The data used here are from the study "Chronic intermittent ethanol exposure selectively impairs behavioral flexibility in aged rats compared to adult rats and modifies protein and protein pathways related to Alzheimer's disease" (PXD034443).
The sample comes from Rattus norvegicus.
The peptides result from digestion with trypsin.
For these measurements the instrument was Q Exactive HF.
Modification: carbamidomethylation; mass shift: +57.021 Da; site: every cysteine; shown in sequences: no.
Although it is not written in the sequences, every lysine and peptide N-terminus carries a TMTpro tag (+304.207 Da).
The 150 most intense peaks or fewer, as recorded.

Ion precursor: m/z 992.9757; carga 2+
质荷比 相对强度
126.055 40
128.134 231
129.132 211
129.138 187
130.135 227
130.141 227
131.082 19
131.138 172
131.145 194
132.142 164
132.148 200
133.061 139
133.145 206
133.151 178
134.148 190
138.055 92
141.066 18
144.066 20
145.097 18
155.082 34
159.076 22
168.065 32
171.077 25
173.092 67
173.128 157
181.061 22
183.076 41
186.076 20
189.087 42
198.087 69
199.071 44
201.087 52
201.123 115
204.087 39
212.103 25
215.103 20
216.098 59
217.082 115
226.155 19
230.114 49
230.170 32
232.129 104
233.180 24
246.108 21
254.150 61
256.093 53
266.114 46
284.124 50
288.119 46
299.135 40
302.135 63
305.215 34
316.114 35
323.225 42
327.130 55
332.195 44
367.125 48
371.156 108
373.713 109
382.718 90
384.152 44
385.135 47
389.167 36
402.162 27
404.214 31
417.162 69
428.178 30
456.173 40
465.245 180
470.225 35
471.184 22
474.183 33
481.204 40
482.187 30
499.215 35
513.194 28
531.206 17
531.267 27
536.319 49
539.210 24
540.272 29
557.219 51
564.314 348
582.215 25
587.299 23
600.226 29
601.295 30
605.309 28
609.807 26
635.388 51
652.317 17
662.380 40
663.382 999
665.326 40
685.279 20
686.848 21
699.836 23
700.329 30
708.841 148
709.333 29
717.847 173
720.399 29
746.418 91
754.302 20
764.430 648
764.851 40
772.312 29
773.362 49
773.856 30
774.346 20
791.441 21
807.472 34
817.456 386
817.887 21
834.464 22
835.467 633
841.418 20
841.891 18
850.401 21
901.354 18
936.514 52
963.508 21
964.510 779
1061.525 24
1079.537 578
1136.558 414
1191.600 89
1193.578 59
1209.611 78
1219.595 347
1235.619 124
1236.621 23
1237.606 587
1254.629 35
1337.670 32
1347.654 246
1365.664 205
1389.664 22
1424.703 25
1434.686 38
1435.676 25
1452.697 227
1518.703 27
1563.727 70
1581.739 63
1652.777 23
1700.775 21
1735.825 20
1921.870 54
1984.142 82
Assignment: CVVTAEDGTQSEATVN
Estimated confidence: confident, 99%
Alternative assignments: nothing close
PTMs: only the fixed ones
Calculated mass: 1983.9380 Da
Mass error: -0.6 ppm
Bond coverage: 14 of 15
Protein: Neural cell adhesion molecule 1 (Ncam1, P13596)
Residues: 96-111
Taxon: Rattus norvegicus
Measured neutral mass: 1983.937 Da
Order not fixed by the main ion series: V15-N16
Peak identities:
reporter: 128.134
reporter: 129.132
reporter: 129.138
reporter: 130.135
reporter: 130.141
int(GT-CO): 131.082
reporter: 131.138
reporter: 131.145
reporter: 132.142
reporter: 132.148
reporter: 133.145
reporter: 133.151
reporter: 134.148
int(GT-H2O): 141.066
int(TA-CO): 145.097
int(TA-H2O): 155.082
int(GT): 159.076
int(TA): 173.092
int(VT-CO): 173.128
int(AE-H2O): 183.076
int(SE-CO): 189.087
int(QS-H2O): 198.087
int(SE-H2O): 199.071
int(AE): 201.087
int(VT): 201.123
int(TQ-H2O): 212.103
y2-NH3: 215.103
int(QS): 216.098
int(SE): 217.082
int(TQ): 230.114
y2: 232.129
int(TAE-H2O): 284.124
int(SEA): 288.119
int(TAE): 302.135
cleaved tag: 305.215
int(AED): 316.114
int(SEAT): 389.167
int(DGTQ): 402.162
y4: 404.214
int(TAED): 417.162
b1: 465.245
a2: 536.319
b2: 564.314
a3: 635.388
b3: 663.382
b4-H2O: 746.418
b4: 764.430
a5: 807.472
b5-H2O: 817.456
b5: 835.467
a6: 936.514
b6: 964.510
b7-H2O: 1061.525
b7: 1079.537
b8: 1136.558
a9: 1209.611
b9-H2O: 1219.595
b9: 1237.606
a10: 1337.670
b10-H2O: 1347.654
b10: 1365.664
a11: 1424.703
b11-H2O: 1434.686
b11: 1452.697
b12-H2O: 1563.727
b12: 1581.739
b13: 1652.777
b14-H2O: 1735.825